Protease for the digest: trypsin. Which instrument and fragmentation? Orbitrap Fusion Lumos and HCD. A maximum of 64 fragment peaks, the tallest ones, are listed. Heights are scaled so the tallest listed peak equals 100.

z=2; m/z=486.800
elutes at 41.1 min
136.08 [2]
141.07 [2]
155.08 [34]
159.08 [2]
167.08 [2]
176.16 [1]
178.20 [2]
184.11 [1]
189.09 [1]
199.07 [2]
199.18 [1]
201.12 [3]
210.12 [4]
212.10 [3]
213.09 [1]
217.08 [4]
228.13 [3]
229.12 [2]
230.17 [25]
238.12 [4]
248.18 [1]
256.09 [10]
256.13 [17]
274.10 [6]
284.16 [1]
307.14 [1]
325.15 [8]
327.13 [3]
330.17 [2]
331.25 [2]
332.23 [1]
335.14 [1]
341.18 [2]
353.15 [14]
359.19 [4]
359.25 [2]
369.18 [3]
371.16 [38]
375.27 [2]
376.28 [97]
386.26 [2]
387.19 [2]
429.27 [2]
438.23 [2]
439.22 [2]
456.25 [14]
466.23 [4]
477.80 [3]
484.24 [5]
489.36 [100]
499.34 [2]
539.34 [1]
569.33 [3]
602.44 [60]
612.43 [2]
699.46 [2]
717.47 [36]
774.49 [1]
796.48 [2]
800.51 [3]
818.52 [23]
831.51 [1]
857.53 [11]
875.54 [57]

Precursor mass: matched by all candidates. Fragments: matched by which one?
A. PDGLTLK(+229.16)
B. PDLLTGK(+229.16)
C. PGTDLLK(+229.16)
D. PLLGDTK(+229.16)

Option: C; peptide: PGTDLLK(+229.16).

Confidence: 99%
Interpreted peaks: {"376.28": "y1", "489.36": "y2", "602.44": "y3", "717.47": "y4", "818.52": "y5", "875.54": "y6", "155.08": "b2", "256.13": "b3", "371.16": "b4", "484.24": "b5", "359.25": "y1-NH3", "699.46": "y4-H2O", "800.51": "y5-H2O", "857.53": "y6-H2O", "429.27": "y6-H2O++", "238.12": "b3-H2O", "353.15": "b4-H2O", "466.23": "b5-H2O", "228.13": "a3", "456.25": "a5", "477.80": "precursor-H2O++", "141.07": "internal GT-H2O", "159.08": "internal GT", "189.09": "internal TD-CO", "199.07": "internal TD-H2O", "201.12": "internal DL-CO", "217.08": "internal TD", "229.12": "internal DL", "256.09": "internal GTD-H2O", "274.10": "internal GTD", "330.17": "internal TDL", "387.19": "internal GTDL", "230.17": "tag ion"}